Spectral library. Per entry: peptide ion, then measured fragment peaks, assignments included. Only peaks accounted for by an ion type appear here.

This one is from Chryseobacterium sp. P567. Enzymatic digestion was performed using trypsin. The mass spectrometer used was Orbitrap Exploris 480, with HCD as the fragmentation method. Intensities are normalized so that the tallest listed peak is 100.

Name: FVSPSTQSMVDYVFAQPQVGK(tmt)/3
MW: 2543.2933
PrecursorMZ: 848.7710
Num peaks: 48
120.081 69 imm. F
136.076 56 imm. Y
185.092 4 SP internal
191.118 11 FA-28 internal
198.123 7 QP-28 internal
200.103 4 AQ internal
215.102 4 VD internal
217.153 2 y2^2+
219.080 2 SM internal
219.113 12 FA internal
219.149 16 a2
226.118 34 QP internal
230.170 22 cleaved tag
247.144 12 b2
251.102 5 DY-28 internal
279.098 4 DY internal
325.187 6 PQV internal
334.176 6 b3
347.172 4 FAQ internal
370.729 7 y5-17^2+
376.276 19 y1
378.166 5 VDY internal
379.242 20 y5^2+
414.198 7 PSTQ internal
433.175 2 SMVD internal
433.297 68 y2
501.229 6 PSTQS internal
518.259 2 b5
532.365 50 y3
632.271 2 PSTQSM internal
642.410 2 y4-18
643.397 8 y4-17
660.423 15 y4
747.369 3 b7
757.476 100 y5
816.391 2 b8-18
834.393 3 b8
868.511 9 y6-17
885.534 4 y6
956.576 4 y7
965.440 4 b9
1086.607 2 y8-17
1087.609 2 y8-17 M+1
1103.636 3 y8
1179.533 11 b11
1180.536 12 b11 M+1
1342.599 3 b12
1343.601 4 b12 M+1
Estimated probability: 0.99

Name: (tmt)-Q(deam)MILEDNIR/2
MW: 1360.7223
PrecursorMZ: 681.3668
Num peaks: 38
112.087 6 imm. R-17
158.092 14 y1-17
175.119 73 y1
200.139 11 NI-28 internal
228.134 4 NI internal
230.077 5 DN internal
230.170 69 cleaved tag
243.133 7 LE internal
245.076 5 ED internal
271.176 11 y2-17
288.203 20 y2
331.218 26 a1
358.160 4 LED internal
359.213 47 b1
385.220 15 y3-17
402.246 100 y3
462.259 8 a2
472.203 4 LEDN internal
490.253 51 b2
500.245 5 y4-17
517.273 28 y4
575.341 12 a3
603.336 62 b3
646.316 9 y5
672.365 11 parent-18^2+
672.855 22 parent-17^2+
688.426 4 a4
716.420 46 b4
759.399 25 y6
817.465 3 a5
845.462 28 b5
872.482 20 y7
960.489 84 b6
1003.523 43 y8
1046.536 8 a7
1056.519 3 b7-18
1057.507 4 b7-17
1074.533 50 b7
Estimated probability: 0.99

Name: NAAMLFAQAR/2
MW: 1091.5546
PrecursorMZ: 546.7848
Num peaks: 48
112.087 2 imm. R-17
115.086 4 AA-28 internal
120.081 8 imm. F
143.081 2 AA internal
157.108 1 y1-18
158.092 85 a2
169.061 13 b2-17
175.090 9 AM-28 internal
175.119 29 y1
186.087 98 b2
191.117 2 FA-28 internal
200.103 8 AQ internal
203.085 10 AM internal
217.137 10 ML-28 internal
219.113 3 FA internal
229.129 19 a3
233.165 5 LF-28 internal
239.114 7 b3-18
240.098 21 b3-17
245.132 7 ML internal
246.156 10 y2
257.124 73 b3
261.160 6 LF internal
271.139 3 AQA internal
274.121 4 AAM internal
316.169 6 AML internal
332.196 3 LFA internal
347.171 8 FAQ internal
357.188 9 y3-17
371.138 3 b4-17
374.215 10 y3
387.206 1 AAML internal
388.164 6 b4
392.200 5 MLF internal
418.208 3 FAQA internal
428.225 7 y4-17
445.251 38 y4
460.256 2 LFAQ internal
463.236 4 AMLF internal
575.293 8 y5-17
592.319 100 y5
688.376 4 y6-17
705.403 91 y6
819.415 3 y7-17
836.443 91 y7
890.453 2 y8-17
907.480 84 y8
978.518 4 y9
Estimated probability: 0.99

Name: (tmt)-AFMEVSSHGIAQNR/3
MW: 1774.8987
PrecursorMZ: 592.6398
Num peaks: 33
110.071 100 imm. H
120.081 9 imm. F
158.092 5 y1-17
171.113 5 GI internal
175.119 13 y1
195.088 5 HG internal
225.099 6 SH internal
230.170 32 cleaved tag
272.136 4 y2-17
273.213 6 a1
301.208 7 b1
308.172 8 HGI internal
398.215 22 y7^2+
417.222 3 y3
448.277 13 b2
488.258 15 y4
550.776 4 b8-18^2+
579.320 17 b3
588.288 8 b9^2+
601.346 11 y5
658.363 60 y6
708.358 42 b4
779.428 5 a5
795.422 15 y7
807.428 14 b5
876.447 7 b6-18
882.452 7 y8
888.458 5 parent^2+
894.459 10 b6
953.491 4 a7
963.480 7 b7-18
969.487 10 y9
981.489 12 b7
Estimated probability: 0.99

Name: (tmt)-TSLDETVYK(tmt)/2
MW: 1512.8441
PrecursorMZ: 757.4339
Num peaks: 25
136.076 4 imm. Y
230.170 100 cleaved tag
303.224 7 a1
331.218 17 b1
376.276 40 y1
418.250 14 b2
503.341 5 a3
531.335 11 b3
539.339 24 y2
638.408 9 y3
646.358 27 b4
739.459 13 y4
747.412 4 a5
748.423 18 parent-18^2+
775.406 16 b5
850.484 5 y5-18
858.449 33 b6-18
868.494 22 y5
876.451 16 b6
957.511 4 b7-18
975.518 12 b7
983.520 14 y6
1096.618 6 y7
1138.588 8 b8
1183.642 15 y8
Estimated probability: 0.90

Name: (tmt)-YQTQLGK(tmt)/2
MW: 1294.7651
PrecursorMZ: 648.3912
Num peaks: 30
136.076 2 imm. Y
230.113 3 QT internal
230.170 100 cleaved tag
358.171 2 QTQ internal
365.238 18 a1
376.275 29 y1
393.233 39 b1
433.297 43 y2
493.297 6 a2
521.292 33 b2
546.381 26 y3
594.344 5 a3
604.328 2 b3-18
622.339 17 b3
639.386 10 parent-18^2+
639.876 23 parent-17^2+
656.431 2 y4-18
657.412 6 y4-17
674.439 18 y4
722.403 8 a4
732.390 3 b4-18
750.397 32 b4
757.480 2 y5-18
775.486 32 y5
835.489 5 a5
863.479 22 b5
885.532 5 y6-18
886.518 9 y6-17
903.544 26 y6
920.502 10 b6
Estimated probability: 0.99